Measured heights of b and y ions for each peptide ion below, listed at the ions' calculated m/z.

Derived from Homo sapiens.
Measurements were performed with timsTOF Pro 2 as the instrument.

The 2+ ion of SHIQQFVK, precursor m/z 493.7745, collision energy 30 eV
225.098 (48) b2
246.181 (31) y2
338.182 (78) b3
393.250 (100) y3
466.241 (12) b4
521.308 (10) y4
594.299 (54) b5
649.367 (17) y5
741.368 (13) b6
762.451 (40) y6
840.436 (17) b7

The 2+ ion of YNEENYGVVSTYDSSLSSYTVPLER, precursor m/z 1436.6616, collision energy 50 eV
407.156 (31) b3
514.298 (100) y4
536.199 (17) b4
613.367 (26) y5
650.242 (21) b5
714.414 (15) y6
813.305 (14) b6
870.326 (5) b7
877.478 (6) y7
964.510 (20) y8
969.395 (20) b8
1051.542 (7) y9
1068.463 (15) b9
1155.495 (6) b10
1164.626 (21) y10
1251.658 (7) y11
1256.543 (15) b11

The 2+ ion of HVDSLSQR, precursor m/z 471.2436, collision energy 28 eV
237.135 (26) b2
303.178 (20) y2
352.162 (11) b3
390.210 (8) y3
439.194 (21) b4
503.294 (18) y4
552.278 (4) b5
590.326 (42) y5
639.310 (13) b6
705.353 (100) y6
767.368 (9) b7
804.421 (32) y7

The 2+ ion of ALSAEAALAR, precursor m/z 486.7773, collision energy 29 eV
246.156 (11) y2
272.160 (13) b3
343.198 (6) b4
359.240 (8) y3
430.277 (25) y4
472.240 (4) b5
501.314 (27) y5
543.277 (7) b6
614.314 (4) b7
630.357 (17) y6
701.394 (24) y7
727.398 (9) b8
788.426 (100) y8
901.510 (3) y9

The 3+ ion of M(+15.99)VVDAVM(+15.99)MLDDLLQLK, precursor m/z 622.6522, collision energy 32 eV
260.197 (18) y2
388.255 (61) y3
501.340 (76) y4
532.244 (50) b5
544.805 (18) y9^2+
618.322 (88) y10^2+
631.312 (100) b6
729.451 (15) y6
778.347 (29) b7
844.477 (56) y7
909.388 (43) b8
957.562 (35) y8

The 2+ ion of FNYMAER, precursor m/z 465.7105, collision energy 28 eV
262.119 (51) b2
304.162 (24) y2
375.199 (45) y3
425.182 (30) b3
506.239 (69) y4
556.222 (24) b4
669.302 (100) y5
783.345 (13) y6

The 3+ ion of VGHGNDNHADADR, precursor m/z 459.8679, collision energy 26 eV
294.156 (46) b3
342.657 (50) y6^2+
347.649 (50) b7^2+
351.178 (68) b4
361.183 (76) y3
399.678 (41) y7^2+
416.178 (35) b8^2+
451.697 (36) b9^2+
457.192 (47) y8^2+
476.210 (48) y4
509.210 (48) b10^2+
514.213 (74) y9^2+
542.724 (54) y10^2+
547.247 (100) y5
580.247 (50) b6
611.253 (31) y11^2+
639.764 (35) y12^2+
684.306 (23) y6
694.290 (20) b7
798.349 (38) y7
831.349 (21) b8
913.376 (31) y8
1084.440 (59) y10

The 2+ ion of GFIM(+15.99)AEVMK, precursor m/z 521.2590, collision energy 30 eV
278.153 (52) y2
318.181 (24) b3
377.222 (21) y3
465.217 (53) b4
506.264 (26) y4
536.254 (6) b5
577.301 (63) y5
665.296 (24) b6
724.337 (100) y6
764.365 (6) b7
837.421 (63) y7

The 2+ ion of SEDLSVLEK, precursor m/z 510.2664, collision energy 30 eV
217.082 (18) b2
276.155 (25) y2
332.109 (39) b3
389.239 (50) y3
445.193 (9) b4
488.308 (30) y4
532.225 (12) b5
575.340 (69) y5
688.424 (44) y6
803.451 (100) y7
932.494 (10) y8